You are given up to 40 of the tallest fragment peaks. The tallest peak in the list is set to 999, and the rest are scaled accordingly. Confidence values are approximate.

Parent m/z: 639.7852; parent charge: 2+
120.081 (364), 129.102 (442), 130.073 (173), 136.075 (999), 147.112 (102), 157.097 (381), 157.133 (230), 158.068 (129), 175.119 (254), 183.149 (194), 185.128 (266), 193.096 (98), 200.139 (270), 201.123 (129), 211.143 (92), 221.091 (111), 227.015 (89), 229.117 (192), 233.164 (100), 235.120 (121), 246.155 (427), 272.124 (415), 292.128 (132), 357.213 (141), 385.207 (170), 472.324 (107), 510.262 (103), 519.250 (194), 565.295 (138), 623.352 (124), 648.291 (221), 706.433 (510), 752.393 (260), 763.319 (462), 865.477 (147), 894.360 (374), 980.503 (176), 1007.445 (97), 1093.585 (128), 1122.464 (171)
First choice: [Carbamyl]-LDLMDEGTDAR (prob. 85%)
Mods: carbamylation on the N-terminus; Calculated monoisotopic mass: 1277.5558 Da; Mass error: +0.1 ppm; Matched intensity: 44%
Fragment ions: [(175.119, "y1"), (246.155, "y2"), (519.250, "y5"), (648.291, "y6"), (763.319, "y7"), (894.360, "y8"), (1007.445, "y9"), (1122.464, "y10"), (157.097, "b1"), (272.124, "b2"), (385.207, "b3"), (129.102, "a1"), (357.213, "a3"), (201.123, "int DL-CO"), (229.117, "int DL")]

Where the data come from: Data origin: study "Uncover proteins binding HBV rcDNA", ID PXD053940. Derived from Homo sapiens. Recorded for this sample: strain: HepG2-NTCP-K7; material: cell extract; time: 5 min; extract: streptavidin bead pull-down, urea elution. For digestion, trypsin was used. Fragmentation by HCD; spectra measured on Orbitrap Exploris 480.